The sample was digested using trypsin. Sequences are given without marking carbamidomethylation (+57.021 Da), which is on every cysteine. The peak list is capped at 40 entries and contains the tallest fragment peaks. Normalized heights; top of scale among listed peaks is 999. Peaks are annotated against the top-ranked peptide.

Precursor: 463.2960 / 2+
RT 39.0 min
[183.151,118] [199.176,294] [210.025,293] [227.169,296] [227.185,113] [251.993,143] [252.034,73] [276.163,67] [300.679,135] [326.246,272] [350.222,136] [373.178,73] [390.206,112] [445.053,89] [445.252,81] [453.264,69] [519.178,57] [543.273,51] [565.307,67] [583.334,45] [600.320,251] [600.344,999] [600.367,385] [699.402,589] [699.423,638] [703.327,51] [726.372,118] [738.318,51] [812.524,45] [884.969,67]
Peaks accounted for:
* 600.344 = y5
* 699.423 = y6
* 326.246 = b3
* 300.679 = y5^2
* 390.206 = y3
* 373.178 = y3-NH3
* 276.163 = y2
Possible sequences:
  IIVPLNTR | 95%
Theoretical neutral mass: 924.5757 Da; Precursor error: +1.9 ppm; Matched intensity: 40%